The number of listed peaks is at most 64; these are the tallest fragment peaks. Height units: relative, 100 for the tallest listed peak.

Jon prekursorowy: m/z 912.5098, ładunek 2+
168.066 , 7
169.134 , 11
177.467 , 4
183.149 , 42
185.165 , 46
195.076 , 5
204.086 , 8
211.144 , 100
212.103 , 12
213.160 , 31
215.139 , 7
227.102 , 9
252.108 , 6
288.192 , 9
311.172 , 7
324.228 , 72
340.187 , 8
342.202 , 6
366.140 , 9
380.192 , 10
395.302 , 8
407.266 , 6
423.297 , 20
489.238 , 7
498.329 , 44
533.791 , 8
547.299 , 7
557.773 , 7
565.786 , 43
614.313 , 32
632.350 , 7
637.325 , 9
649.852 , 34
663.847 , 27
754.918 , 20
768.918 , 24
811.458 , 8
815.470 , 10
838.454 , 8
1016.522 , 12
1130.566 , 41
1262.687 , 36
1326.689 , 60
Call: VLEM[Oxidation]YKVHNPVPLIVG, 99%
PTMs: oxidation on M4
Chemical formula: C85H138N20O22S
Theoretical neutral mass: 1823.0015 Da
Error: +1.9 ppm
Explained intensity: 78%
Source protein: Integrin alpha-X (Itgax, Q9QXH4)
Species: Mus musculus
Residues the ladder does not order: V1-L2, Y5-H8, P12-L13, I14-G16
Peak assignments: 211.144 (internal PL), 324.228 (internal PLI), 1326.689 (b_11), 185.165 (a_2), 498.329 (y_5), 565.786 (b_9++), 183.149 (internal PL-CO), 1130.566 (b_9), 1262.687 (b_11-CH4SO), 614.313 (b_10++), 213.160 (b_2), 663.847 (b_11++), 768.918 (b_13++), 423.297 (internal VPLI), 212.103 (internal NP), 1016.522 (b_8), 815.470 (b_7-CH4SO), 288.192 (y_3), 311.172 (internal NPV), 489.238 (b_4), 342.202 (b_3), 407.266 (internal PVPL), 252.108 (internal HN)

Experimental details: Was there a digestion step? No, the peptides were measured without protease treatment. Run on Q Exactive.